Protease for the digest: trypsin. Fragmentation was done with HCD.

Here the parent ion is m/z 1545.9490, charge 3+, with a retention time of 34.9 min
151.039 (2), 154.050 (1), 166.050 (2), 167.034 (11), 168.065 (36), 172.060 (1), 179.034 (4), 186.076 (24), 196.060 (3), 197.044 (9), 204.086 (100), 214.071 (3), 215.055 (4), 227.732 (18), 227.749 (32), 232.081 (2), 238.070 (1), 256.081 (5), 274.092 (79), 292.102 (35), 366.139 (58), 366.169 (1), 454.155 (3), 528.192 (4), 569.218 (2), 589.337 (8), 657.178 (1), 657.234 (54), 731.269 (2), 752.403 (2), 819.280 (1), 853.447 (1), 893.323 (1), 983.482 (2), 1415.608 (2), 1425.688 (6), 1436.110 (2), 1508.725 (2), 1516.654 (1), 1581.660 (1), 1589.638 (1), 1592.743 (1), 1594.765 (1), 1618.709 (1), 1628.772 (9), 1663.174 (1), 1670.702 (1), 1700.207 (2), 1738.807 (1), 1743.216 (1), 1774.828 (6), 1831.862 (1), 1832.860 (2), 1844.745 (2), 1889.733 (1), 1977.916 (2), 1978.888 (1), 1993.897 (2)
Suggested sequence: N(+3210.14)ESLETYPLTMK
Match probability: 90%
Modified residues: an N-glycan of composition HexNAc6Hex6Fuc1NeuAc3 on N1
Formula: C185H299N23O110S
Monoisotopic mass: 4634.8231 Da
Precursor mass error: +0.5 ppm
Intensity explained: 76%
Cleavages seen: 3 of 11
Neutral mass: 4634.825 Da
Identified fragments:
* 204.086 = HexNAc
* 274.092 = NeuAc-H2O
* 366.139 = HexHexNAc
* 657.234 = HexHexNAcNeuAc
* 168.065 = HexNAc-2H2O
* 292.102 = NeuAc
* 186.076 = HexNAc-H2O
* 1628.772 = Y1
* 589.337 = y5
* 1774.828 = Y1+Fuc
* 1425.688 = Y0
* 528.192 = Hex2HexNAc
* 752.403 = y6
* 1832.860 = Y2 M+1
* 1977.916 = Y2+Fuc
* 1993.897 = Y3
* 853.447 = y7
* 1831.862 = Y2